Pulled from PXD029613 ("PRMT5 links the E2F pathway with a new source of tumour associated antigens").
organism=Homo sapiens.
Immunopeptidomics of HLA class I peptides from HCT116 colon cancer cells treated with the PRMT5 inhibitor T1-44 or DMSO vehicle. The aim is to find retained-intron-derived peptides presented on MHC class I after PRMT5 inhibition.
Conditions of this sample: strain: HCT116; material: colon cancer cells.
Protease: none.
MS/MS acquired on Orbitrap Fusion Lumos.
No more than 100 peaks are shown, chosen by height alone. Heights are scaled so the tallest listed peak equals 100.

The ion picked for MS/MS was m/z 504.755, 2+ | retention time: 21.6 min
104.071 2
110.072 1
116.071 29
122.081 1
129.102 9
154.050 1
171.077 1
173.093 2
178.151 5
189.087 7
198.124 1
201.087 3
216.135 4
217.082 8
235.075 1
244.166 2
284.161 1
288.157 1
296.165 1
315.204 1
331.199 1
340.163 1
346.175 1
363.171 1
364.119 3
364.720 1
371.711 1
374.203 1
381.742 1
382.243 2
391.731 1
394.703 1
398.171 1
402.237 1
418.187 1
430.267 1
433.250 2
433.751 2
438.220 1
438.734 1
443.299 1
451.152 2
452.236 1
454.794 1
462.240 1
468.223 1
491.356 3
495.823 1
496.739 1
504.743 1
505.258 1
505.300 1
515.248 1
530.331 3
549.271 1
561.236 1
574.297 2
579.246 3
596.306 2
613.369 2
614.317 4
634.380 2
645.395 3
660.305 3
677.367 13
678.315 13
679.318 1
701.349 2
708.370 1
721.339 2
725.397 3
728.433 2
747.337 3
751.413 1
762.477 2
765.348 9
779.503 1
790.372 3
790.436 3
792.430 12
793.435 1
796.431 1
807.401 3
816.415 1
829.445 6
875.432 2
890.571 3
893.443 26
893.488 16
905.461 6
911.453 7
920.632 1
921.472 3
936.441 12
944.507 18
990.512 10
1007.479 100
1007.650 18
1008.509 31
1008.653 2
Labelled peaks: 116.071 -> y1, 244.166 -> y2, 331.199 -> y3, 430.267 -> y4, 645.395 -> y6, 792.430 -> y7, 921.472 -> y8, 217.082 -> b2, 364.119 -> b3, 451.152 -> b4, 579.246 -> b5, 678.315 -> b6, 765.348 -> b7, 893.443 -> b8, 728.433 -> y7-CH4SO, 452.236 -> y8-H2O^2, 515.248 -> b5-CH4SO, 561.236 -> b5-H2O, 614.317 -> b6-CH4SO, 660.305 -> b6-H2O, 701.349 -> b7-CH4SO, 747.337 -> b7-H2O, 829.445 -> b8-CH4SO, 875.432 -> b8-H2O, 438.220 -> b8-H2O^2, 189.087 -> a2, 1008.509 -> precursor, 315.204 -> internal SKV, 363.171 -> internal M[+15.9949]SK, 402.237 -> internal SKVS, 443.299 -> internal KVSK, 462.240 -> internal M[+15.9949]SKV, 679.318 -> b6 13C, 793.435 -> y7 13C
Ranking:
1. SEM[+15.9949]SKVSKP, very strong, 99%
PTMs: oxidation on M3
Formula: C41H73N11O16S
Share of listed intensity explained: 39%
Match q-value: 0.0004
Species: Homo sapiens
Neutral mass: 1007.495 Da